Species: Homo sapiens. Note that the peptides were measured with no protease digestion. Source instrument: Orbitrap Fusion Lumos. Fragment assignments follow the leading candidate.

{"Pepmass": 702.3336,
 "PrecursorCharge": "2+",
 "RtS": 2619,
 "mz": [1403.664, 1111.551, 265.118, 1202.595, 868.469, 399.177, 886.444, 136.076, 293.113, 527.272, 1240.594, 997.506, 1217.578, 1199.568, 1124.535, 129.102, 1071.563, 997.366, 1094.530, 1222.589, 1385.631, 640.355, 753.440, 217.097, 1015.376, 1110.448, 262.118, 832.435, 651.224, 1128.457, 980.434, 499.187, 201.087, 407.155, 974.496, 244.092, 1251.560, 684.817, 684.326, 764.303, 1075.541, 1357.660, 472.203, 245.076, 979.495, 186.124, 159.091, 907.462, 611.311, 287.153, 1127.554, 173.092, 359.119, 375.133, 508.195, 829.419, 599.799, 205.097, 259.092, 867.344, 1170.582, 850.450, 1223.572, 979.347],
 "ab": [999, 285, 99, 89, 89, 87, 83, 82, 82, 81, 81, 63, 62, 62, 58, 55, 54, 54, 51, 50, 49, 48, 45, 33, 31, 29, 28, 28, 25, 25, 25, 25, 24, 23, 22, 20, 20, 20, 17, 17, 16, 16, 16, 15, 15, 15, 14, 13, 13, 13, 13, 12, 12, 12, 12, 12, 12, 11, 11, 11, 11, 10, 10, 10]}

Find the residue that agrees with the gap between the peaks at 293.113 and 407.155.
The gap is 114.042, which matches asparagine (N), residue mass 114.043.

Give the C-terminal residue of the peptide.
W = tryptophan.

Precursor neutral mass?
(m/z − 1.00728) × 2 = 1402.653 Da.

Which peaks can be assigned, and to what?
136.076 [Y immonium], 159.091 [W immonium], 205.097 [y(1)], 244.092 [int. EN], 245.076 [int. ED], 262.118 [y(2)], 265.118 [a(2)], 293.113 [b(2)], 359.119 [int. NED], 399.177 [y(3)], 407.155 [b(3)], 472.203 [int. NEDL], 527.272 [y(4)], 640.355 [y(5)], 651.224 [b(5)], 753.440 [y(6)], 764.303 [b(6)], 850.450 [y(7)-H2O], 868.469 [y(7)], 979.495 [y(8)-H2O], 997.506 [y(8)], 1094.530 [y(9)-NH3], 1111.551 [y(9)], 1124.535 [b(9)-H2O], 1199.568 [b(10)], 1222.589 [y(10)-H2O], 1223.572 [y(10)-NH3], 1240.594 [y(10)], 1403.664 [parent]

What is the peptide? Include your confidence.
YENEDLIKHGW
P(correct): 99%